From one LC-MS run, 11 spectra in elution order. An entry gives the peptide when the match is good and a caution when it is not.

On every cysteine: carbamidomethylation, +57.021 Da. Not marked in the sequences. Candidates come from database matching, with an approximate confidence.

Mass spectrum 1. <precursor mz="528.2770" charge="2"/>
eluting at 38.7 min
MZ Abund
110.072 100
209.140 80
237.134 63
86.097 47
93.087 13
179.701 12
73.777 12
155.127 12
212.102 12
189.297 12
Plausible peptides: none found

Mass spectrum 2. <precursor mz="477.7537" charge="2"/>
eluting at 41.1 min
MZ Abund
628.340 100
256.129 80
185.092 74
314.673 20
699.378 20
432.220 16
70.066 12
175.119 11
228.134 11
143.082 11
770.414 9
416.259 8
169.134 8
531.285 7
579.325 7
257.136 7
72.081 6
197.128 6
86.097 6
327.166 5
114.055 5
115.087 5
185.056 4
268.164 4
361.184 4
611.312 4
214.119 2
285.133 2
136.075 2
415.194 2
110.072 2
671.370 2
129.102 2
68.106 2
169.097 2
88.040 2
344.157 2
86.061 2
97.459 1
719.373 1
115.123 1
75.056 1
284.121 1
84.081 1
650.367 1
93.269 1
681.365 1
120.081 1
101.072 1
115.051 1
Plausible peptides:
1. ASPAPALDGR (tentative, 50%)
Fragment assignments:
175.12 → y1
531.29 → y5
628.34 → y6
314.67 → y6 2+
699.38 → y7
256.13 → b3
327.17 → b4
611.31 → y6-NH3
681.37 → y7-H2O
228.13 → a3
169.10 → internal PA
185.09 → internal SP
70.07 → immonium P
86.10 → immonium L/I
88.04 → immonium D

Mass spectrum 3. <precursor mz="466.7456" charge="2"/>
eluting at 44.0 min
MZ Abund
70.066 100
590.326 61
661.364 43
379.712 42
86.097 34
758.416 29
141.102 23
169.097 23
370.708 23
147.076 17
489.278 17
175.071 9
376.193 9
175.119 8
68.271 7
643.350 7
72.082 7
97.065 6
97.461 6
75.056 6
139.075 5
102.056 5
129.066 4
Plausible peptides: unidentified

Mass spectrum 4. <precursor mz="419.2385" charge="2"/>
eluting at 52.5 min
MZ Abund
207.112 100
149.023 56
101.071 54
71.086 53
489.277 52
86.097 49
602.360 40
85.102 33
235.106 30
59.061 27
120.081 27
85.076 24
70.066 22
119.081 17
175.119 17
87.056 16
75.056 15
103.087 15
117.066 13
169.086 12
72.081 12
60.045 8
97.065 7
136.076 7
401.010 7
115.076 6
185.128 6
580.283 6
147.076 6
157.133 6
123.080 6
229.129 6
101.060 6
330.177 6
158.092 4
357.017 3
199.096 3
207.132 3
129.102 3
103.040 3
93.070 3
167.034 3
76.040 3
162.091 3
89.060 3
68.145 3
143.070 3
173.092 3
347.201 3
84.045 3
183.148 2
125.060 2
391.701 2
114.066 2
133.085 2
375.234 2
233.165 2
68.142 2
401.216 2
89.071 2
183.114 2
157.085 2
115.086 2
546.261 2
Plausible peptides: not identified

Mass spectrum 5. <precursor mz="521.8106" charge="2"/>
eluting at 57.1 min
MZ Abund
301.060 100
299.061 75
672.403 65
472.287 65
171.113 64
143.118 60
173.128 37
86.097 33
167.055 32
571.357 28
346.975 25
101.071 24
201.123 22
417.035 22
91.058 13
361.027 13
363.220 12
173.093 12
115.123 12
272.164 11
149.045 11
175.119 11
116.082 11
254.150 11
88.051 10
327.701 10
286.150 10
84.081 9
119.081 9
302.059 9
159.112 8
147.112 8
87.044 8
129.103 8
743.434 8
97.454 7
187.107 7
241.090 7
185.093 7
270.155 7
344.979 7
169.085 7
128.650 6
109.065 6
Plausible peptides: no peptide assigned

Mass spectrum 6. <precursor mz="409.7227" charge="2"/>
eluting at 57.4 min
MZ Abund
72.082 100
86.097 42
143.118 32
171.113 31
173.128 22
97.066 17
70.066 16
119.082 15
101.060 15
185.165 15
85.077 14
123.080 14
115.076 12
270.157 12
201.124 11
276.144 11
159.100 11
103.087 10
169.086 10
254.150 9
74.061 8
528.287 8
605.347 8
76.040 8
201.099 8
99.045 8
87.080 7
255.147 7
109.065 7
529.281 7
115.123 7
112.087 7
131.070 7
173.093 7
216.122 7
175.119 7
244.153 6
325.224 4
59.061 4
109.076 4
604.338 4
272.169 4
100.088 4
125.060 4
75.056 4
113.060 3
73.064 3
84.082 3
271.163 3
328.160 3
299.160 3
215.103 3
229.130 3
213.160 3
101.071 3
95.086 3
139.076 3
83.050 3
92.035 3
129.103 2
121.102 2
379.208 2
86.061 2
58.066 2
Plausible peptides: no peptide assigned

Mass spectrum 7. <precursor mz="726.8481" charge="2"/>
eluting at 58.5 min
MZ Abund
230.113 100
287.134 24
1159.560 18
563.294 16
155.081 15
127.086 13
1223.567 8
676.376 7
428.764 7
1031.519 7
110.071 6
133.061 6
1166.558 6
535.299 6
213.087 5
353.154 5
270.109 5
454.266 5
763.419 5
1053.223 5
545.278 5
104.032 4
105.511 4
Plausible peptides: unassigned

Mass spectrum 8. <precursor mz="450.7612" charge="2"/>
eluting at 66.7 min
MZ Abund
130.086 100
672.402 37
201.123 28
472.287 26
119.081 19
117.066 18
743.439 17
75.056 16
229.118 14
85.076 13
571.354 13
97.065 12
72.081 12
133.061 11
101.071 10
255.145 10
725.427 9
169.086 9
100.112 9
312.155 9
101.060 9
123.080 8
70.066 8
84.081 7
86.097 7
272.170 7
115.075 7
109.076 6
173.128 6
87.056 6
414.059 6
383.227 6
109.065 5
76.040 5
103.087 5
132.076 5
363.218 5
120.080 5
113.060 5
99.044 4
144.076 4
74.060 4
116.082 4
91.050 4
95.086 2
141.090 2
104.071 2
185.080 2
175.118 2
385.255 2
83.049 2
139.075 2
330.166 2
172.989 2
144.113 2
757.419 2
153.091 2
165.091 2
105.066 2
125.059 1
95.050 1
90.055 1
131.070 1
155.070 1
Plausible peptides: unidentified

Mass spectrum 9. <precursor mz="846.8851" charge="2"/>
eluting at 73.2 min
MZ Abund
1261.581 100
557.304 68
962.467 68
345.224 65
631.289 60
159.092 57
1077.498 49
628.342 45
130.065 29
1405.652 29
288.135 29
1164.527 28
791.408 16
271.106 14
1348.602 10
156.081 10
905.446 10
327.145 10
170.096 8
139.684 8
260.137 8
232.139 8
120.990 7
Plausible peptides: no reliable match

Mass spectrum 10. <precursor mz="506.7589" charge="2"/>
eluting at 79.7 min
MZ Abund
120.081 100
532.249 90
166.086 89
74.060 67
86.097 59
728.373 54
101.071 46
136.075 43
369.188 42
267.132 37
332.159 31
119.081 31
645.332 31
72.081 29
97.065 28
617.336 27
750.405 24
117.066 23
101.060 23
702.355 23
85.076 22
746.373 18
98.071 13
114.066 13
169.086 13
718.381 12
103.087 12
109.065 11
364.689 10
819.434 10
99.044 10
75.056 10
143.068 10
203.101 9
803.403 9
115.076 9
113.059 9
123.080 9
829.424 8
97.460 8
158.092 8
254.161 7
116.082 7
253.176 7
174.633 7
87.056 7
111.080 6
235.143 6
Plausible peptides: unassigned

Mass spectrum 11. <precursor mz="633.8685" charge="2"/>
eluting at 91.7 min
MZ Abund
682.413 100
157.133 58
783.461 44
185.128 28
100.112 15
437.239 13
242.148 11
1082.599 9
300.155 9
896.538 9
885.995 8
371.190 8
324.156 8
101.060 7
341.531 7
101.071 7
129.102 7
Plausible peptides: unidentified

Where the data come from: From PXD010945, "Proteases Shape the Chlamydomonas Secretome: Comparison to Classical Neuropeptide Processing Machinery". The analysed material came from Chlamydomonas reinhardtii. Soluble mating secretome separated by SDS-PAGE, gel slices in-gel digested with trypsin; nanoUPLC C18 reversed-phase, 3-35% acetonitrile gradient, Orbitrap Fusion DDA; Mascot search. Experimental condition: material: soluble secretome of mating gametes; extract: SDS-PAGE gel slice, tryptic digest. Proteins were cut into peptides with trypsin. MS used: Orbitrap Fusion.